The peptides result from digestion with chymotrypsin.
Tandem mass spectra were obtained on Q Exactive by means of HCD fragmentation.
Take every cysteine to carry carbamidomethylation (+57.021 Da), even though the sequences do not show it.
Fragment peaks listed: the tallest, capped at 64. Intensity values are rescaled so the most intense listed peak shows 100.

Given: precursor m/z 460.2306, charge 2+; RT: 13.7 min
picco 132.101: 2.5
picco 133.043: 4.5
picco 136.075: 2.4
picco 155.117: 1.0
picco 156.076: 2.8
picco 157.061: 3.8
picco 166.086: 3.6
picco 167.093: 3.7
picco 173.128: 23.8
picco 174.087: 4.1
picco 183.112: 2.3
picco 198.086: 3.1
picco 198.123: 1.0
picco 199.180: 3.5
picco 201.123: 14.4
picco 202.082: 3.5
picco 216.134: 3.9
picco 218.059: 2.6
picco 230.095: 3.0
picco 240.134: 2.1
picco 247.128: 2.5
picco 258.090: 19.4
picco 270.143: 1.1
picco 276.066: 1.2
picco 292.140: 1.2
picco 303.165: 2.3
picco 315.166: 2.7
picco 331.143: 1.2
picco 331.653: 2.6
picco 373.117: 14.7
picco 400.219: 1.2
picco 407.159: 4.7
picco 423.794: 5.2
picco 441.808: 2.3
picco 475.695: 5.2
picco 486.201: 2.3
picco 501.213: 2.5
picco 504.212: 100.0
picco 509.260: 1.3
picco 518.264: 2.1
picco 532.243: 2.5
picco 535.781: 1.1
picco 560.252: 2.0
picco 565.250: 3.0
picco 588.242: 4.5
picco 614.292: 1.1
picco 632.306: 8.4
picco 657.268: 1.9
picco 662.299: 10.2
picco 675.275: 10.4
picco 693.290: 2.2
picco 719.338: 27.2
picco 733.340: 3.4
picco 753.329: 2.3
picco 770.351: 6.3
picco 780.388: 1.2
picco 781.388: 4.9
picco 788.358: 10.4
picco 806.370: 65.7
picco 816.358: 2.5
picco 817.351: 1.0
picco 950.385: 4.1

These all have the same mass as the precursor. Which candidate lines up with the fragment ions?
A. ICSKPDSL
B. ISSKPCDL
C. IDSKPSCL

ISSKPCDL, labeled B. Matched ions (b and y): 3 for A, 9 for B and 3 for C.

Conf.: 0.99
Annotated peaks:
132.101	y1
133.043	imm(C(cam))
173.128	a2
183.112	b2-H2O
198.123	internal-SK-H2O
201.123	b2
216.134	internal-SK
230.095	internal-PC-CO
247.128	y2
258.090	internal-PC
270.143	b3-H2O
276.066	internal-CD
303.165	internal-SSK
373.117	internal-PCD
400.219	internal-SSKP
407.159	y3
486.201	y4-H2O
501.213	internal-KPCD
504.212	y4
614.292	y5-H2O
632.306	y5
719.338	y6
770.351	b7-H2O
788.358	b7
806.370	y7